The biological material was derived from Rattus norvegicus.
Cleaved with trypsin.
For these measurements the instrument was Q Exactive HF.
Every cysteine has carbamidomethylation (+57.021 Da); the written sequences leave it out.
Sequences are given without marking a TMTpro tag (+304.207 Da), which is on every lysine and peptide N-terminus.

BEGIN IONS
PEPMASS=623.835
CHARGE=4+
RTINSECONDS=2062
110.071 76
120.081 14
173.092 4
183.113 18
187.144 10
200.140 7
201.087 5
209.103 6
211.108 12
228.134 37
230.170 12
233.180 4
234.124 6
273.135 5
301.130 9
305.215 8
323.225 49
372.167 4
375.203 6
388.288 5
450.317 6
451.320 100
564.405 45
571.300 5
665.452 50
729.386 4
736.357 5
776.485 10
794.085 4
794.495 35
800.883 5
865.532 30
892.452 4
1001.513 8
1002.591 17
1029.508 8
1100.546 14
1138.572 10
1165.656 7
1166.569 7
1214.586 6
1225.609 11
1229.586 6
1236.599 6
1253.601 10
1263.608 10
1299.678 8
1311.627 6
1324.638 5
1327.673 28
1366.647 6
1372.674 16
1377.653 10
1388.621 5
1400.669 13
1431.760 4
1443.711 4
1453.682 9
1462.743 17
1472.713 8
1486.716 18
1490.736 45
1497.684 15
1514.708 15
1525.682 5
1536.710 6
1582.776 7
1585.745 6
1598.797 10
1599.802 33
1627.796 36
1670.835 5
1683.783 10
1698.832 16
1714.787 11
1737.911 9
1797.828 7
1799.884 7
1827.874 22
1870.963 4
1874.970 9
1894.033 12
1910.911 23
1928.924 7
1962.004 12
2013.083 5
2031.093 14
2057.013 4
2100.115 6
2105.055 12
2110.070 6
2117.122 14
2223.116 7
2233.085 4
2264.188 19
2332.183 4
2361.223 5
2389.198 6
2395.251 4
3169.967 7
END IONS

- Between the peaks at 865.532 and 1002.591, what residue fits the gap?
  The observed gap, 137.059, agrees with the residue mass of histidine (H), 137.059.

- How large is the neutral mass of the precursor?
  2491.311 Da; that is (m/z − 1.00728) times 4.

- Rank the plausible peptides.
  LNFSHGTHEYHAETIK (99%)

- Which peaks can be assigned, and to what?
  451.320 y(1), 110.071 immonium H, 665.452 y(3), 1490.736 b(10), 564.405 y(2), 1627.796 b(11), 794.495 y(4), 1599.802 a(11), 865.532 y(5), 1327.673 b(9), 1910.911 b(14)-H2O, 1827.874 b(13), 1462.743 a(10), 1002.591 y(6), 1698.832 b(12), 120.081 immonium F, 776.485 y(4)-H2O, 301.130 int(YH), 1029.508 y(15)-NH3^2+, 1299.678 a(9), 305.215 cleaved tag, 1472.713 b(10)-H2O, 1799.884 a(13), 1165.656 y(7), 1928.924 b(14), 209.103 int(HA), 201.087 int(AE), 273.135 int(YH-CO), 1670.835 a(12), 372.167 int(FSH), 2057.013 y(15)-H2O, 1431.760 y(9), 173.092 int(AE-CO)